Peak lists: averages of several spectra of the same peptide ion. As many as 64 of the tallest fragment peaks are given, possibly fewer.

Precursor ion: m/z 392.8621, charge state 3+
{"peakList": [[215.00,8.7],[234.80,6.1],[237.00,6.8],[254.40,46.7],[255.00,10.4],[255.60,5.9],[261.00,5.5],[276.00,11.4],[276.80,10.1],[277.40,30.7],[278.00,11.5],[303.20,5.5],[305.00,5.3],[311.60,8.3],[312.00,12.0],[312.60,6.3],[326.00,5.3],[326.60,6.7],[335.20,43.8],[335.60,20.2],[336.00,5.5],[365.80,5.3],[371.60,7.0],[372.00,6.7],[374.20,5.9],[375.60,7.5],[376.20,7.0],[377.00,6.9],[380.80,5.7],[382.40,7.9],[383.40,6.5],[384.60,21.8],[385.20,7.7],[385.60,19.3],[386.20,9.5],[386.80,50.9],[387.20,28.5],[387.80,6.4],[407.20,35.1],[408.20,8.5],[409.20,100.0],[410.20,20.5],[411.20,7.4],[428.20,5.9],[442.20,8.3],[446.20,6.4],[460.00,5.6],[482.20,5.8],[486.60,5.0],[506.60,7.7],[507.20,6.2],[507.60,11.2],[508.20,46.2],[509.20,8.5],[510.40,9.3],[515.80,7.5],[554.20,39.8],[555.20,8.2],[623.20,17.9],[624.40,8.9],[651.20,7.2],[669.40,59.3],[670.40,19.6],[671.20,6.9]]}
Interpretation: HVTAVDFMEK, 0.99
Share of listed intensity explained: 59%
Order not shown by the fragments: H1-V2, T3-A4, E9-K10
Peak assignments: b2 = 237.00, b5^2 = 254.40, y2 = 276.00, b6^2 = 312.00, y5^2 = 335.20, y6^2 = 384.60, precursor-H2O^3 = 386.80, y3 = 407.20, y3+i = 408.20, b4 = 409.20, b4+i = 410.20, b8-H2O^2 = 442.20, b5 = 508.20, b5+i = 509.20, y4 = 554.20, y4+i = 555.20, b6 = 623.20, y5 = 669.40, y5+i = 670.40

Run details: Origin (species): Danio rerio. Peptides were fragmented with CID. Fragment masses are of low resolution, good to about 0.5 m/z.